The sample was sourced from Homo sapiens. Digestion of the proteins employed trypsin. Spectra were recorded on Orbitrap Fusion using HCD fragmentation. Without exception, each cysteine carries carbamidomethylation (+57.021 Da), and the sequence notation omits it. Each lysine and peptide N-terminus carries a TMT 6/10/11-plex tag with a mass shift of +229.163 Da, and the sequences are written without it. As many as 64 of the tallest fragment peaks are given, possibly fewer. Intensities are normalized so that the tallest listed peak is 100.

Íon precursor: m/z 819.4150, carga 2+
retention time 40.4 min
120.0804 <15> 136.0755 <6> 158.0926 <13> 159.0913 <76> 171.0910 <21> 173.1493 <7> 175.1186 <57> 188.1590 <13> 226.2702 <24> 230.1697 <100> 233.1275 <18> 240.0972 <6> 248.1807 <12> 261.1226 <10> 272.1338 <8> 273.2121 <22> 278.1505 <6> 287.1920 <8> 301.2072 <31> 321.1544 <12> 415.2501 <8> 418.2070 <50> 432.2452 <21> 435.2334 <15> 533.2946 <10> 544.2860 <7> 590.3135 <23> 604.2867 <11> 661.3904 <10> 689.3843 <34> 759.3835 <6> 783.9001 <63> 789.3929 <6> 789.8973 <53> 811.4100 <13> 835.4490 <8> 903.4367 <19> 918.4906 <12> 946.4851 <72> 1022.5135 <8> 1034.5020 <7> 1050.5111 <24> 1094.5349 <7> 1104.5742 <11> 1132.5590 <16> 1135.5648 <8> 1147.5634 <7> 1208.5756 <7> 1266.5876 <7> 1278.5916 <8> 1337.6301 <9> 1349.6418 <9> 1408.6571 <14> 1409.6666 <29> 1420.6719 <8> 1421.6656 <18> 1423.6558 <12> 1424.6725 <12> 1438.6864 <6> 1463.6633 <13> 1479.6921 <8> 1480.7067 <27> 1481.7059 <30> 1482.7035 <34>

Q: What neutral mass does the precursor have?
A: M = (m/z − 1.00728) × 2 = 1636.815 Da.

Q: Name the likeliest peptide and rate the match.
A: GQENTSGFWLNR (prob. 0.99)

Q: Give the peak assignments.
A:
| m/z | ion |
|---|---|
| 230.1697 | cleaved tag |
| 159.0913 | immonium W |
| 175.1186 | y1 |
| 1050.5111 | b8 |
| 903.4367 | b7 |
| 120.0804 | immonium F |
| 158.0926 | y1-NH3 |
| 287.1920 | b1 |
| 272.1338 | y2-NH3 |
| 1022.5135 | a8 |
| 415.2501 | b2 |
| 544.2860 | b3 |
| 1094.5349 | y9 |
| 759.3835 | b5 |

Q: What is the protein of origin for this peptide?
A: Mitogen-activated protein kinase kinase kinase 4 (MAP3K4, Q9Y6R4), residues 248 to 259.

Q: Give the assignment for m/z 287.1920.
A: Peak at m/z 287.1920, assigned b1: the first residue (G), charge 1+.